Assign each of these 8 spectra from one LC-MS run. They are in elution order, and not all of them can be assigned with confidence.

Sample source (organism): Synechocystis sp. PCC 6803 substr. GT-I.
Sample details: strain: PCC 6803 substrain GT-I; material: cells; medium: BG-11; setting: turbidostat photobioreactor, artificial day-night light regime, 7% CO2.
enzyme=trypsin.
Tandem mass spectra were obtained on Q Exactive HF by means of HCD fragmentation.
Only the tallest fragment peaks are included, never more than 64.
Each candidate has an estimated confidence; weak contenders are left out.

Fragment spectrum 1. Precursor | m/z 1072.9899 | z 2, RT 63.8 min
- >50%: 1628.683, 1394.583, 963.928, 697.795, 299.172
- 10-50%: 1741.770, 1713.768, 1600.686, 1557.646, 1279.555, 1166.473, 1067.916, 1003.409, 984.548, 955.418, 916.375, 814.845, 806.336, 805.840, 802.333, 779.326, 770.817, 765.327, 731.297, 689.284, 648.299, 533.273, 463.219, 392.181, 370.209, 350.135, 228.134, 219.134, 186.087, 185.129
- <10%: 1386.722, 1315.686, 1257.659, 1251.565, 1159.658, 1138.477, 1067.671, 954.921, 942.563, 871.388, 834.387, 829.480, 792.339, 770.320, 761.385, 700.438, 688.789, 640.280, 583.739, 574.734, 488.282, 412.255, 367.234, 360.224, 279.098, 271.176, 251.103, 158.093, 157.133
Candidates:
1. SGDARDEANSYLDYAINALS (confidence 99%)
Elemental formula: C90H137N25O36
Explained peaks: internal-AI-28 at 157.133 | internal-AN-28 at 158.093 | internal-AI at 185.129 | internal-AN at 186.087 | y2 at 219.134 | internal-IN at 228.134 | internal-SY at 251.103 | internal-DY at 279.098 | internal-AIN at 299.172 | internal-DYA at 350.135 | internal-AINA at 370.209 | internal-YLD at 392.181 | internal-INAL at 412.255 | internal-LDYA at 463.219 | b11-18^2+ at 574.734 | b11^2+ at 583.739 | b12^2+ at 640.280 | b13-18^2+ at 688.789 | b13-17^2+ at 689.284 | b13^2+ at 697.795 | b7 at 731.297 | b14-18^2+ at 770.320 | b14-17^2+ at 770.817 | b14^2+ at 779.326 | b8 at 802.333 | b15-18^2+ at 805.840 | b15-17^2+ at 806.336 | b15^2+ at 814.845 | b16^2+ at 871.388 | b9 at 916.375 | b18-18^2+ at 954.921 | b18-17^2+ at 955.418 | b18^2+ at 963.928 | b10 at 1003.409 | a11 at 1138.477 | b11 at 1166.473 | a12 at 1251.565 | b12 at 1279.555 | b13 at 1394.583 | b14 at 1557.646 | a15 at 1600.686 | b15 at 1628.683 | a16 at 1713.768 | b16 at 1741.770

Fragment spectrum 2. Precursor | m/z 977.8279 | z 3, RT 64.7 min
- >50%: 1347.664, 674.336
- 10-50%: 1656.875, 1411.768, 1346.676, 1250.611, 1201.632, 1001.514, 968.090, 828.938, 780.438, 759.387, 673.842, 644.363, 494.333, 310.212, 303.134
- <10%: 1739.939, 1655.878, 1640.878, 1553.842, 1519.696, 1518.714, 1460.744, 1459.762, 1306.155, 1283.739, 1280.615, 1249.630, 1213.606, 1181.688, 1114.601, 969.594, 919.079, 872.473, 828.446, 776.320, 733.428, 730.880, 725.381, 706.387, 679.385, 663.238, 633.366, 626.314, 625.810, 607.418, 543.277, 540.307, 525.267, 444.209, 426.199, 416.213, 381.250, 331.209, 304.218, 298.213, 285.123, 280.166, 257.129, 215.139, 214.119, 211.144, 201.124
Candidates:
1. SADGLVTVLM(+15.99)SGNQEPLSIEIDPSALEK picked at isotope +2 (confidence 55%)
2. SADGLVTVLM(+15.99)SGN(+0.98)QEPLSIEIDPSALEK picked at isotope +1 (confidence 30%)
3. SADGLVTVLM(+15.99)SGNQ(+0.98)EPLSIEIDPSALEK picked at isotope +1 (confidence 5%)
The extra dalton could be deamidation or an isotope peak.
Explained peaks (top candidate): a5 at 416.213 | b5-18 at 426.199 | b5 at 444.209 | b6-18 at 525.267 | internal-PLSIE at 540.307 | b6 at 543.277 | b7-18 at 626.314 | y6 at 644.363 | y13^2+ at 706.387 | b8-18 at 725.381 | y7 at 759.387 | y8 at 872.473 | y9 at 1001.514 | y10 at 1114.601 | y11 at 1201.632 | y13 at 1411.768 | b15 at 1518.714

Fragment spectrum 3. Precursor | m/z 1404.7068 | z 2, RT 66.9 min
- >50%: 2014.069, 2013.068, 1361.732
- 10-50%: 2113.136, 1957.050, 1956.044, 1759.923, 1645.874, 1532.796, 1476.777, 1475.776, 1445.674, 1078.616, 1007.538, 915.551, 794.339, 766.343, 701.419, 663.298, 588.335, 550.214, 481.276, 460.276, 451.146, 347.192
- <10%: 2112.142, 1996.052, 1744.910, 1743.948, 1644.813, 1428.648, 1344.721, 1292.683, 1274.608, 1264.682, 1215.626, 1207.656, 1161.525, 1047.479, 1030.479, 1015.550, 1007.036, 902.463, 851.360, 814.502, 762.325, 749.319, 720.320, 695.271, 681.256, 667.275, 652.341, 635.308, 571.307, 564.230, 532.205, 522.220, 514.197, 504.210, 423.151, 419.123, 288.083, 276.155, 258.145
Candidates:
1. LMN(+0.98)GDYVGPVNLGNPGEYTILQLAEK picked at isotope +2 (confidence 90%)
Elemental formula: C125H196N30O41S
Explained peaks: y2-18 at 258.145 | y2 at 276.155 | internal-N(+0.98)GD at 288.083 | y3 at 347.192 | internal-MN(+0.98)GD at 419.123 | internal-N(+0.98)GDY at 451.146 | y4 at 460.276 | internal-PVNLG at 481.276 | a5 at 504.210 | b5-18 at 514.197 | b5 at 532.205 | y5-17 at 571.307 | y5 at 588.335 | a6 at 667.275 | b6 at 695.271 | y6 at 701.419 | a7 at 766.343 | b7 at 794.339 | y7 at 814.502 | b8 at 851.360 | y8 at 915.551 | y19^2+ at 1007.036 | y19^2+ M+1 at 1007.538 | b10 at 1047.479 | y9 at 1078.616 | b11 at 1161.525 | y10 at 1207.656 | y11 at 1264.682 | b12 at 1274.608 | y12 at 1361.732 | b14-17 at 1428.648 | b14 at 1445.674 | y13 at 1475.776 | y13 M+1 at 1476.777 | y14 at 1532.796 | y15 at 1645.874 | y16 at 1759.923 | y18 at 1956.044 | y18 M+1 at 1957.050 | y19-17 at 1996.052 | y19 at 2013.068 | y19 M+1 at 2014.069 | y20 at 2112.142 | y20 M+1 at 2113.136

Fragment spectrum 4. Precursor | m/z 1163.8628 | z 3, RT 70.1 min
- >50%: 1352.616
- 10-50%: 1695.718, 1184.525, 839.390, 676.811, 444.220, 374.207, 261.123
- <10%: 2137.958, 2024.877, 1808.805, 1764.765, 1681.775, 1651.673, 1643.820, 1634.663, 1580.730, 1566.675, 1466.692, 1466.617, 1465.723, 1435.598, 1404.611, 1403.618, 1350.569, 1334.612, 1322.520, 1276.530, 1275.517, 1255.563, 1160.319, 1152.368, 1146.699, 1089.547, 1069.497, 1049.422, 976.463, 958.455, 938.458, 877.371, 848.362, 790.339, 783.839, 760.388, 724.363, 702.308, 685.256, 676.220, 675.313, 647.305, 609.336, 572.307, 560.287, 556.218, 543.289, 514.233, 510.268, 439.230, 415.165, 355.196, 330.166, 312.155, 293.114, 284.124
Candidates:
1. (+26.02)-AYIWDDSGDPEKYEITDIPADMVDDVATYR (confidence 85%)
2. something unlisted (confidence 15%)
Explained peaks: b2 at 261.123 | internal-PAD at 284.124 | internal-YE at 293.114 | internal-ITD-18 at 312.155 | internal-ITD at 330.166 | internal-PEK at 355.196 | b3 at 374.207 | internal-PADM at 415.165 | y3 at 439.230 | y4 at 510.268 | internal-PADMV at 514.233 | b4 at 560.287 | y5 at 609.336 | internal-PEKYE at 647.305 | b5 at 675.313 | y12^2+ at 676.811 | b12^2+ at 702.308 | y6 at 724.363 | internal-PEKYEI at 760.388 | b13^2+ at 783.839 | b6 at 790.339 | y7 at 839.390 | b14^2+ at 848.362 | b7 at 877.371 | y8 at 938.458 | b9 at 1049.422 | y9 at 1069.497 | y10 at 1184.525 | y11 at 1255.563 | b11 at 1275.517 | b11 M+1 at 1276.530 | y12-18 at 1334.612 | y12 at 1352.616 | b12 at 1403.618 | b12 M+1 at 1404.611 | b13 at 1566.675 | y14 at 1580.730 | y15 at 1681.775 | b14 at 1695.718 | b15 at 1808.805 | b17 at 2024.877 | b18 at 2137.958

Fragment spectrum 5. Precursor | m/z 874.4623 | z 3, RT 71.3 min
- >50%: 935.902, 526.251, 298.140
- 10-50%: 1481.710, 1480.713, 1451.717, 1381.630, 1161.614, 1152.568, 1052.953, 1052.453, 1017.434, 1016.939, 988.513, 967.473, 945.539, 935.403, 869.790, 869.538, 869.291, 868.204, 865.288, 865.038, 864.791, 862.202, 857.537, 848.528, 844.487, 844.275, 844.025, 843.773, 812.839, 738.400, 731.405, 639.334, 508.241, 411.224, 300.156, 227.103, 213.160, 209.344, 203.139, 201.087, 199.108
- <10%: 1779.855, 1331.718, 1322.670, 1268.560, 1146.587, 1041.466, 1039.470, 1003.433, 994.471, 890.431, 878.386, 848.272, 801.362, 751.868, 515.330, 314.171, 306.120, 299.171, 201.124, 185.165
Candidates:
1. LVATAN(+0.98)NLESLYGISETLSELQVR (confidence 45%)
2. LVATANN(+0.98)LESLYGISETLSELQVR (confidence 35%)
3. something unlisted (confidence 20%)
Explained peaks (top candidate): a2 at 185.165 | b2 at 213.160 | y4 at 515.330 | y6 at 731.405 | y7 at 844.487 | y8 at 945.539 | y10 at 1161.614 | y12 at 1331.718

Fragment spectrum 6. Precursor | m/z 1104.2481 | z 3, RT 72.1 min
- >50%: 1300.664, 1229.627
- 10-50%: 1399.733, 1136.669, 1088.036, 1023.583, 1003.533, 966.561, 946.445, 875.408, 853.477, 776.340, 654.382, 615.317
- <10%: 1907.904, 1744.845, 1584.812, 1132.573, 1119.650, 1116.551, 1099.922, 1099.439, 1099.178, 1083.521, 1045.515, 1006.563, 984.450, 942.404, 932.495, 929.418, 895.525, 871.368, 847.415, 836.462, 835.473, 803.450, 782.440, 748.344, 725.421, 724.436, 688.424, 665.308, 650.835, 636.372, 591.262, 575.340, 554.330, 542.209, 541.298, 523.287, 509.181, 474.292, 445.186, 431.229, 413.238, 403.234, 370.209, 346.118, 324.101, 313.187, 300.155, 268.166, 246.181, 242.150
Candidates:
1. EVALQLQALGIPGLYC(+57.02)GQVAPEGE(+14.02)DLTDIVK (confidence 45%)
2. EVALQLQALGIPGLYC(+57.02)GQVAPE(+14.02)GEDLTDIVK (confidence 20%)
3. something unlisted (confidence 35%)
The site of the modification is ambiguous.
Explained peaks (top candidate): internal-LQ at 242.150 | y2 at 246.181 | internal-GIP at 268.166 | b3 at 300.155 | internal-ALQ at 313.187 | internal-YC(+57.02) at 324.101 | internal-C(+57.02)GQ at 346.118 | internal-QLQ at 370.209 | b4 at 413.238 | internal-PGLY at 431.229 | internal-C(+57.02)GQV at 445.186 | y4 at 474.292 | internal-YC(+57.02)GQ at 509.181 | b5-18 at 523.287 | b5 at 541.298 | internal-PEGE(+14.02)D at 542.209 | y5 at 575.340 | internal-PGLYC(+57.02) at 591.262 | y11^2+ at 615.317 | b6-18 at 636.372 | y12^2+ at 650.835 | b6 at 654.382 | y6 at 688.424 | b7 at 782.440 | y7 at 803.450 | b8-18 at 835.473 | b8 at 853.477 | b9 at 966.561 | y9 at 1003.533 | b10-17 at 1006.563 | b10 at 1023.583 | y20^2+ at 1088.036 | b11-17 at 1119.650 | y10 at 1132.573 | b11 at 1136.669 | y11 at 1229.627 | y12 at 1300.664 | y13 at 1399.733 | y15 at 1584.812 | y16 at 1744.845 | y17 at 1907.904

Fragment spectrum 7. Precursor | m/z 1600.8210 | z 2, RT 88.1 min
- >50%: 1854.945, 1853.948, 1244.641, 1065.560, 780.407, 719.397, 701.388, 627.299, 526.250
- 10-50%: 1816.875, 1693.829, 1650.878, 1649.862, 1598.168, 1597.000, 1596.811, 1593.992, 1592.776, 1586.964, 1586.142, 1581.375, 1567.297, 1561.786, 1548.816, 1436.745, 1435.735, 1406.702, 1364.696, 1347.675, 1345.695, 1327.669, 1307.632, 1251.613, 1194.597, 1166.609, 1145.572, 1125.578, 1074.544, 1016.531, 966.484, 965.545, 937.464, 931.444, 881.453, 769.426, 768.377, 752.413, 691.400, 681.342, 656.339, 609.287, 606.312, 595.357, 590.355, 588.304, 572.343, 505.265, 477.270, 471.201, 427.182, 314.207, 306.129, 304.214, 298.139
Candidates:
1. TIVYLEPEAEVTPGGVC(+57.02)PLVWVEGLAITGE picked at isotope +2 (confidence 90%)
Elemental formula: C146H228N32O46S
Explained peaks: internal-PEA at 298.139 | y3 at 306.129 | b3 at 314.207 | internal-EPEA at 427.182 | internal-PGGVC(+57.02) at 471.201 | b4 at 477.270 | internal-VYLE at 505.265 | internal-PEAEV at 526.250 | b5-18 at 572.343 | b5 at 590.355 | internal-PLVWV at 595.357 | internal-PEAEVT at 627.299 | a6 at 691.400 | b6-18 at 701.388 | b6 at 719.397 | b9 at 1016.531 | y10 at 1074.544 | b10 at 1145.572 | b11 at 1244.641 | b12-18 at 1327.669 | b12 at 1345.695 | y18 at 1853.948 | y18 M+1 at 1854.945

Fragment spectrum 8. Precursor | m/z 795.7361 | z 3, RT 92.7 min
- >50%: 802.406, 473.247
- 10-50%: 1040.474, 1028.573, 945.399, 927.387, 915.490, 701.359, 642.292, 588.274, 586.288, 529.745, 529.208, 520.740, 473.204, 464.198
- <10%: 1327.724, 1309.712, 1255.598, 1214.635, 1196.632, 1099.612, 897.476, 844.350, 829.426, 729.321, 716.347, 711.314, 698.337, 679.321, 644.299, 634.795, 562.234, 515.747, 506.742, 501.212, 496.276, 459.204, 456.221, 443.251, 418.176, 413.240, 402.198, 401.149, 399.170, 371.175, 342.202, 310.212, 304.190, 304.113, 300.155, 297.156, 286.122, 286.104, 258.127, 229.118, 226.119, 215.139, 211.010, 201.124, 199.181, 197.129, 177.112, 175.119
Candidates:
1. (+26.02)-VC(+57.02)DQISDTILDALLTLDPNSR (confidence 85%)
2. something unlisted (confidence 15%)
Explained peaks: y1 at 175.119 | internal-TI-18 at 197.129 | internal-IS at 201.124 | internal-TI at 215.139 | internal-LD at 229.118 | a2 at 258.127 | internal-SDT-18 at 286.104 | b2 at 286.122 | internal-LDA at 300.155 | internal-SDT at 304.113 | internal-ILD at 342.202 | b3 at 401.149 | internal-ILDA at 413.240 | internal-DTIL at 443.251 | y4-17 at 456.221 | y4 at 473.247 | a4 at 501.212 | b4 at 529.208 | y5 at 588.274 | b5 at 642.292 | y6 at 701.359 | b6-18 at 711.314 | b6 at 729.321 | y7 at 802.406 | b7 at 844.350 | y8-18 at 897.476 | y8 at 915.490 | b8-18 at 927.387 | b8 at 945.399 | y9 at 1028.573 | b9-18 at 1040.474 | y10 at 1099.612 | y11-18 at 1196.632 | y11 at 1214.635 | y12-18 at 1309.712 | y12 at 1327.724